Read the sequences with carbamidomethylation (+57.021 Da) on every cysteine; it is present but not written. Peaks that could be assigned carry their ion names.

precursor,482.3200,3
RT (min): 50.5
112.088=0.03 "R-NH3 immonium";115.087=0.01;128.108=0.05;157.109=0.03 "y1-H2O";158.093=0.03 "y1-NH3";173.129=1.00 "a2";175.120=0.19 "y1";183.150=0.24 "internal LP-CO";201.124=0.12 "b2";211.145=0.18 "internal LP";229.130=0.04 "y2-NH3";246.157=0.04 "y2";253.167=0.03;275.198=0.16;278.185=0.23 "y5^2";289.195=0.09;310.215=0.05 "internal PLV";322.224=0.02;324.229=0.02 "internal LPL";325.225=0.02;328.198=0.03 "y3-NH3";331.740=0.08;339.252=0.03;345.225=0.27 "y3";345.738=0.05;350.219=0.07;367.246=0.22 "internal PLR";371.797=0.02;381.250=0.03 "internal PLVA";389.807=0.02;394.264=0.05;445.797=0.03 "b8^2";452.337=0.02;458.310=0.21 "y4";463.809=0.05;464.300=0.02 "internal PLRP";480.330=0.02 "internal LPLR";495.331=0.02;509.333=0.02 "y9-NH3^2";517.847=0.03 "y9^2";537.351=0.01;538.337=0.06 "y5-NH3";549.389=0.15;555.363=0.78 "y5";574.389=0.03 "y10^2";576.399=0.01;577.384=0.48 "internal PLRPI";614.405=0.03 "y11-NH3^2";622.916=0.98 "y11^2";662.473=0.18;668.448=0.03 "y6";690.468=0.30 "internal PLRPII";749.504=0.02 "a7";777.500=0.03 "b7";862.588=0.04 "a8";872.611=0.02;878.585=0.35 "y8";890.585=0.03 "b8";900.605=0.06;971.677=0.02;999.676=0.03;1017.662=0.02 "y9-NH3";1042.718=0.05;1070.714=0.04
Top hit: SLPLRPIIPLVAR, confident
Modified residues: none; Chemical formula: C68H121N19O15; Mass error: +6.4 ppm; Matched intensity: 82%; Bonds covered: 10 of 12; Protein: TBC1 domain family member 22B (TBC1D22B, Q9NU19); Organism: Homo sapiens; Neutral mass: 1443.938 Da

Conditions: The sample was sourced from Homo sapiens. The peptide ions were fragmented by HCD.